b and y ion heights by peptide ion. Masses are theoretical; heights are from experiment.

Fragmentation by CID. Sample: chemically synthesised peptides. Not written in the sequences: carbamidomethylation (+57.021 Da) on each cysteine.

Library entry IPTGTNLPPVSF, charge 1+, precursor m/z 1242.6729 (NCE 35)
449.239 3 y4
470.261 1 b5
546.292 100 y5
584.304 14 b6
659.376 4 y6
697.388 25 b7
773.419 1 y7
794.441 4 b8
931.488 1 y9
990.562 24 b10
1032.536 2 y10
1077.594 17 b11
1129.589 6 y11

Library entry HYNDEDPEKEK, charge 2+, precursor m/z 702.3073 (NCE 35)
276.155 3 y2
301.130 15 b2
404.250 5 y3
415.172 2 b3
530.199 14 b4
629.255 8 b10(2+)
630.346 93 y5
633.778 24 y10(2+)
659.242 12 b5
745.373 3 y6
774.269 100 b6
874.415 14 y7
989.442 6 y8
1000.364 12 b8
1103.485 28 y9
1128.459 9 b9
1257.502 2 b10
1266.548 8 y10

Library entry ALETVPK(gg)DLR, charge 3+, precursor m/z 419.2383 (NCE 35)
175.119 1 y1
185.128 16 b2
288.203 14 y2
314.171 3 b3
323.188 2 y4(2+)
371.714 100 y5(2+)
403.230 4 y3
471.772 7 y7(2+)
484.756 2 b8(2+)
514.287 7 b5
536.293 59 y8(2+)
592.835 3 y9(2+)
742.421 7 y5